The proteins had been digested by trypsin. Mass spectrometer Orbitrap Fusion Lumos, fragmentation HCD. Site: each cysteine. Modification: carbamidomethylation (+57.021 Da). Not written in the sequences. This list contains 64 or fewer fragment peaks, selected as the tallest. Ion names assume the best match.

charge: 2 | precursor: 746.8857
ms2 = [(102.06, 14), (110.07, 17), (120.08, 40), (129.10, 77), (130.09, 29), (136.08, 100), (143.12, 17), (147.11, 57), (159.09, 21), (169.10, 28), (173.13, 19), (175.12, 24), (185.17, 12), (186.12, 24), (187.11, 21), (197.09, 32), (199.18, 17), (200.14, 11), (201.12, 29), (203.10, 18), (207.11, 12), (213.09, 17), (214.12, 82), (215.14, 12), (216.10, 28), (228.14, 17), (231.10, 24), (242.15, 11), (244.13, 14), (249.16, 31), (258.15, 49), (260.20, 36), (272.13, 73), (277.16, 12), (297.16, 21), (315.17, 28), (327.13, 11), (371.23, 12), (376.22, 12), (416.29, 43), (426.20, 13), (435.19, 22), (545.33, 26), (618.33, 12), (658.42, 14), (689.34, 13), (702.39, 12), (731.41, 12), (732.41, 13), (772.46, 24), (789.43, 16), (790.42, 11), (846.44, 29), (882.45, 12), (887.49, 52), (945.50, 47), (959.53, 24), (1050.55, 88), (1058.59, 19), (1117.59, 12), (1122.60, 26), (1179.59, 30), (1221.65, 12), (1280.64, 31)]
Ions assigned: y1-H2O 129.10 | y1-NH3 130.09 | imm(Y) 136.08 | y1 147.11 | a3 244.13 | y2-NH3 258.15 | b3 272.13 | y3 376.22 | b4 435.19 | y5 618.33 | y6 731.41 | y7 846.44 | y8 945.50 | y9 1058.59 | y10 1221.65
Top candidate: N[+0.9840]GVYIVDLNQTQK (confidence 0.95)
Mods: deamidation on N1; Theoretical neutral mass: 1491.7569 Da; Bonds covered: 8 of 12; Residues the ladder does not order: N1-V3, N9-Q10, T11-Q12